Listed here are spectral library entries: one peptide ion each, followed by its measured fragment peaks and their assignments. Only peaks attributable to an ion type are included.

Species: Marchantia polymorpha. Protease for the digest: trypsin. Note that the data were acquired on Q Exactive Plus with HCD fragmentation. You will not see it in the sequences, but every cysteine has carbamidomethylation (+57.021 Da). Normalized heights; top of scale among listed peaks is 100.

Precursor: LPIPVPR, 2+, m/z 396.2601
m/z 112.0867 (2) <Imm-R-NH3>
m/z 175.1188 (11) <y(1)>
m/z 183.1486 (43) <a(2)>
m/z 211.1436 (43) <b(2)>
m/z 234.6494 (7) <y(4)²⁺>
m/z 255.1440 (6) <y(2)-NH3>
m/z 272.1703 (7) <y(2)>
m/z 324.2279 (3) <b(3)>
m/z 339.7184 (3) <y(6)²⁺>
m/z 468.2912 (100) <y(4)>
m/z 581.3750 (17) <y(5)>
m/z 678.4286 (13) <y(6)>
P(correct): 98%

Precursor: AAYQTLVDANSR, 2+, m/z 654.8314
m/z 101.0712 (15) <Imm-Q>
m/z 115.0866 (9) <a(2)>
m/z 136.0755 (100) <Imm-Y>
m/z 143.0811 (8) <b(2)>
m/z 175.1188 (14) <y(1)>
m/z 207.1128 (5) <internal-AY-CO>
m/z 215.1377 (5) <internal-TL>
m/z 235.1079 (4) <internal-AY>
m/z 262.1511 (4) <y(2)>
m/z 292.1274 (31) <internal-YQ>
m/z 306.1449 (11) <b(3)>
m/z 363.1639 (5) <internal-AYQ>
m/z 376.1930 (6) <y(3)>
m/z 393.1772 (5) <internal-YQT>
m/z 447.2299 (24) <y(4)>
m/z 493.2547 (15) <y(9)-H2O²⁺>
m/z 517.2391 (6) <b(5)-H2O>
m/z 535.2474 (6) <b(5)>
m/z 562.2575 (48) <y(5)>
m/z 574.7839 (8) <y(10)-H2O²⁺>
m/z 661.3264 (59) <y(6)>
m/z 774.4070 (46) <y(7)>
m/z 857.4443 (5) <y(8)-H2O>
m/z 875.4564 (79) <y(8)>
m/z 985.4955 (5) <y(9)-H2O>
m/z 986.4875 (16) <y(9)-NH3>
m/z 1003.5081 (21) <y(9)>
m/z 1166.5699 (6) <y(10)>
P(correct): 99%